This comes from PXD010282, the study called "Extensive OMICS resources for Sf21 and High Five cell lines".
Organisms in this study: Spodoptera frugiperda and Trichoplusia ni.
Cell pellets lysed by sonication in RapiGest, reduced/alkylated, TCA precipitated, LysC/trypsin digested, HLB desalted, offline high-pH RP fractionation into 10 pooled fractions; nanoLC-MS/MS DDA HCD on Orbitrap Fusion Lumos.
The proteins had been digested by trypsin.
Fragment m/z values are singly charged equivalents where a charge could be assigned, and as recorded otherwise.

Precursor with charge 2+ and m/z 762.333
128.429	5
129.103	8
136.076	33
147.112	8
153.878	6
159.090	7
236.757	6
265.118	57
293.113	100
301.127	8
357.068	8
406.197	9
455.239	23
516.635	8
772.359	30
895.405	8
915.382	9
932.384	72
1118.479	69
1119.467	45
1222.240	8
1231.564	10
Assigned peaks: y1 +K (147.112) | y4 +HGN (455.239) | y7 +STE (772.359) | y8 +C(cam) (932.384) | y9 +W (1118.479) | y10 +I (1231.564) | b2 +YE (293.113) | b3 +I (406.197) | y1-H2O (129.103) | a2 (265.118) | imm(Y) (136.076) | imm(W) (159.090)
Sequence: YEIWC(cam)STEHGNK
Confidence in the match: confident
Mods: carbamidomethylation on C5 | Calculated monoisotopic mass: 1522.6511 Da | Explained intensity: 79% | Backbone bonds with an ion: 6 of 11 | Measured neutral mass: 1522.651 Da